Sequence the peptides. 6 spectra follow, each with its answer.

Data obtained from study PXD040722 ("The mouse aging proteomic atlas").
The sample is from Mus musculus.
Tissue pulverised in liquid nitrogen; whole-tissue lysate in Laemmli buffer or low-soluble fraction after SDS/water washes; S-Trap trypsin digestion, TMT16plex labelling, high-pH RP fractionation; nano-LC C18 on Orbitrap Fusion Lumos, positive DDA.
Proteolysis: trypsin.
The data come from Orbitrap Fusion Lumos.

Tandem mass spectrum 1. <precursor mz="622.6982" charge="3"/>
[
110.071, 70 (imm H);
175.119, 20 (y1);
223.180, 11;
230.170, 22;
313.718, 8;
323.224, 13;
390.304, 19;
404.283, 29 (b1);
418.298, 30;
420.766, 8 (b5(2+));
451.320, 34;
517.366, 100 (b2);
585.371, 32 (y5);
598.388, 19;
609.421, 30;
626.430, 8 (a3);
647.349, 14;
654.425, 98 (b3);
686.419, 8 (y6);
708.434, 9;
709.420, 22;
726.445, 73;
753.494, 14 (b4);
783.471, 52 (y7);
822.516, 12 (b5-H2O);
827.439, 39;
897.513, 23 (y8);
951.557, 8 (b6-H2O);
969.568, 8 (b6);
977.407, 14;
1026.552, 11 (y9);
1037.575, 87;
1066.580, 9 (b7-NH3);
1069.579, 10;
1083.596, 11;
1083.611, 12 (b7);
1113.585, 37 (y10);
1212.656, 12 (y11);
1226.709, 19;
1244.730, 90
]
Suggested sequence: (tmtpro)-VLHVSENPTPLTVR, probability 0.99
Formula: C77[13C]7H141N21[15N]2O24
Taxon: Mus musculus
Order not shown by the fragments: P10-V13

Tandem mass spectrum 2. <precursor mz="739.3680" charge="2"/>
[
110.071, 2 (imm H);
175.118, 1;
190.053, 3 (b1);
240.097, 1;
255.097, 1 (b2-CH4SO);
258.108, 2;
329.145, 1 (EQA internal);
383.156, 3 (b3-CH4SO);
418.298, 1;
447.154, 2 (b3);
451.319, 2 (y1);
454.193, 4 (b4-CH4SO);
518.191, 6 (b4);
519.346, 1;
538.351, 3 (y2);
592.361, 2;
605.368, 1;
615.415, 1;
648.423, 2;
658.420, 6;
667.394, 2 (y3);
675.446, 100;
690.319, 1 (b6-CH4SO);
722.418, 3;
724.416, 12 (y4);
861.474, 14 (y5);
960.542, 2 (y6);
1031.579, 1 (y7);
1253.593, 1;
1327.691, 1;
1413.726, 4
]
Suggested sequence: (ac)-M(ox)EQAVHGESK(tmtpro), probability 0.99
Formula: C55[13C]7H101N15[15N]2O22S
Taxon: Mus musculus
Order not shown by the fragments: E2-Q3

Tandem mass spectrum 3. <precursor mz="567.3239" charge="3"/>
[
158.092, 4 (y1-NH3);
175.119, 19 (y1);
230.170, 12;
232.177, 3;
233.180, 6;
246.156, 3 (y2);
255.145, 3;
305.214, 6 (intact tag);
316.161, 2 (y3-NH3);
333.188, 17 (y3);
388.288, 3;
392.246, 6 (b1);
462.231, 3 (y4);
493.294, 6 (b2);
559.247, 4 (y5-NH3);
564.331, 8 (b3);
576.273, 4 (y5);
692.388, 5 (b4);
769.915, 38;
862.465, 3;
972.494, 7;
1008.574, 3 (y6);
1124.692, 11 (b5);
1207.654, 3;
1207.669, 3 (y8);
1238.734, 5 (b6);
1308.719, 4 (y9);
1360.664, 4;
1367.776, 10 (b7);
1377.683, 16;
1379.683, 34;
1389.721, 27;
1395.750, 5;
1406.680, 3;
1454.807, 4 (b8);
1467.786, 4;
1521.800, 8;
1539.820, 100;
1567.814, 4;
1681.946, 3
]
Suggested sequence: (tmtpro)-STAQK(tmtpro)NESAR, probability 0.99
Formula: C58[13C]14H124N18[15N]4O24
Taxon: Mus musculus
Order not shown by the fragments: none

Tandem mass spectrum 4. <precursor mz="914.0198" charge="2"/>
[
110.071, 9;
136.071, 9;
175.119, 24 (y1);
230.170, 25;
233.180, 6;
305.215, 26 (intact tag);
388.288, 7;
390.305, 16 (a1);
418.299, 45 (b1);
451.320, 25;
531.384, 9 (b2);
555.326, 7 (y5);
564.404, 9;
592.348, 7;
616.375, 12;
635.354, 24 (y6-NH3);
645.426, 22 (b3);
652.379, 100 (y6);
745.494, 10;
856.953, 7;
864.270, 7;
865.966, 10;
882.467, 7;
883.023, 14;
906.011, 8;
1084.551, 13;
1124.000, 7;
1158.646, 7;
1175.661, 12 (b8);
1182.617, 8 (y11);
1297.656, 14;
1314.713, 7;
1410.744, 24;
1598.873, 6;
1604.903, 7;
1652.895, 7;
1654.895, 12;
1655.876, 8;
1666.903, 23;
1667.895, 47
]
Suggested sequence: (tmtpro)-LLNVNTSEPPPVSR, probability 0.90
Formula: C74[13C]7H136N20[15N]2O25
Taxon: Mus musculus
Order not shown by the fragments: V4-E8, P10-S13

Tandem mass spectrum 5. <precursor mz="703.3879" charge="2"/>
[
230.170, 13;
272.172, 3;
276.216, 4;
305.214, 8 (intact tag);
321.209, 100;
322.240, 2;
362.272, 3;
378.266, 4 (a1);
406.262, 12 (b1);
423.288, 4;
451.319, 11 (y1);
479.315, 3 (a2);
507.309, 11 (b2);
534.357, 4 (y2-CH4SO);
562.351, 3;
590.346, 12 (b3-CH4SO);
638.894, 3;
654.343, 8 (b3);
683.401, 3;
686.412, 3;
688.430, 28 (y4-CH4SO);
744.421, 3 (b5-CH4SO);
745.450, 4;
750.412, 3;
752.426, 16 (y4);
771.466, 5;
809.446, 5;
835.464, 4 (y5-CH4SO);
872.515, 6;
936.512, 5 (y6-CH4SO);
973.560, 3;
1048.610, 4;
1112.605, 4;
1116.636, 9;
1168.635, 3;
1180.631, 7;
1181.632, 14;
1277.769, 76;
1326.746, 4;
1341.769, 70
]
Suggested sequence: (tmtpro)-TTM(ox)PGM(ox)K(tmtpro), probability 0.90
Formula: C47[13C]14H106N10[15N]4O18S2
Taxon: Mus musculus
Order not shown by the fragments: P4-M6

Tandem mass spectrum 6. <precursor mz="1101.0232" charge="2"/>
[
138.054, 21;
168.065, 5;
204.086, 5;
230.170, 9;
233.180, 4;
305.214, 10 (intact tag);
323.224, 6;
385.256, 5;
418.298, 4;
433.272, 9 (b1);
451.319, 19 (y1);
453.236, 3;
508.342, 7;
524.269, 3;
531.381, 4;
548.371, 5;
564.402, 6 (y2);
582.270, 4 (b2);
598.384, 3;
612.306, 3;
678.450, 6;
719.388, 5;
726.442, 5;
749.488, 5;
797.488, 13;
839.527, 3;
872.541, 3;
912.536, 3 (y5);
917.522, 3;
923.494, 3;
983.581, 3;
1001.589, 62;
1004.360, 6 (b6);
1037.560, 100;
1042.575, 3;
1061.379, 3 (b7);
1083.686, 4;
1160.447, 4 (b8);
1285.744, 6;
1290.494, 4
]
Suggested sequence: [+304.2071]-QC[+45.9877]C[+45.9877]GTDGVEANYIK[+304.2071], probability 0.90
Taxon: Mus musculus